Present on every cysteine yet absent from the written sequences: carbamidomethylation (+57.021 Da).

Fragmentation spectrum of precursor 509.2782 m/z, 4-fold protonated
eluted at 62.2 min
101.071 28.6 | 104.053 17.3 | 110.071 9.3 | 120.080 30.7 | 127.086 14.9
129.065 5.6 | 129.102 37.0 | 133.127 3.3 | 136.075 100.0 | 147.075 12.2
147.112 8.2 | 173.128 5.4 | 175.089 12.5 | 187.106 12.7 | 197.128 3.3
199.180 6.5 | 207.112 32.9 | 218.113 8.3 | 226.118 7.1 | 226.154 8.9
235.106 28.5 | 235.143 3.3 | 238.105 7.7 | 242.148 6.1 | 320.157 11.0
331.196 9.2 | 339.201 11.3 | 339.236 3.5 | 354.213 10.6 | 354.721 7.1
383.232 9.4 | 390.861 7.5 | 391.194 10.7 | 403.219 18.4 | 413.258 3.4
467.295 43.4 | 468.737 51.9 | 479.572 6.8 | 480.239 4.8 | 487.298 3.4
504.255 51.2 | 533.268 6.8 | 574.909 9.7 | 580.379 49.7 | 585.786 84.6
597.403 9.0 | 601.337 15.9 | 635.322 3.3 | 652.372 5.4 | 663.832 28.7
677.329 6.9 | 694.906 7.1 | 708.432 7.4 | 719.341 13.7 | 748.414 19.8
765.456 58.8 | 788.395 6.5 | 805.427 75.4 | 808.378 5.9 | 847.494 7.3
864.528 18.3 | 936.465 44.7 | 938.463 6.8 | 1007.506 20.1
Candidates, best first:
  KPQLLQGVYAMGFNRPSK	99%
Chemical formula: C92H148N26O24S
Monoisotopic mass: 2033.0881 Da
Cleavages seen: 15 of 17
Observed mass: 2033.084 Da
Order taken from the database: K1-P2, P16-S17
Ion assignments: 136.075 [imm Y]; 585.786 [y10^2]; 805.427 [y7]; 765.456 [b7]; 468.737 [y8^2]; 504.255 [y9^2]; 580.379 [b5]; 936.465 [y8]; 467.295 [b4]; 129.102 [y1-H2O]; 207.112 [int YA-CO]; 120.080 [imm F]; 663.832 [y12^2]; 101.071 [imm Q]; 235.106 [int YA]; 1007.506 [y9]; 748.414 [y6]; 403.219 [y7^2]; 864.528 [b8]; 104.053 [imm M]; 601.337 [y5]; 719.341 [y13-NH3^2]; 339.201 [int PQL]; 320.157 [int GVY]; 391.194 [int GVYA]; 354.213 [b3]; 383.232 [b7^2]; 331.196 [y3]; 226.154 [b2]; 147.112 [y1]; 390.861 [y10^3]; 708.432 [b6]; 847.494 [b8-NH3]; 226.118 [int PQ]; 354.721 [b6^2]; 788.395 [y7-NH3]; 242.148 [int QL]; 487.298 [y4]; 635.322 [y11^2]; 235.143 [y4-H2O^2]

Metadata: In terms of species, the sample is from Homo sapiens. Recorded for this sample: extract: whole proteome; method: triplex SILAC (light/medium/heavy), basic reversed-phase fractionation, Q Exactive; silac mix: light lenalidomide 1 uM, medium lenalidomide 10 uM, heavy DMSO; fraction: 24. Fragmented using HCD.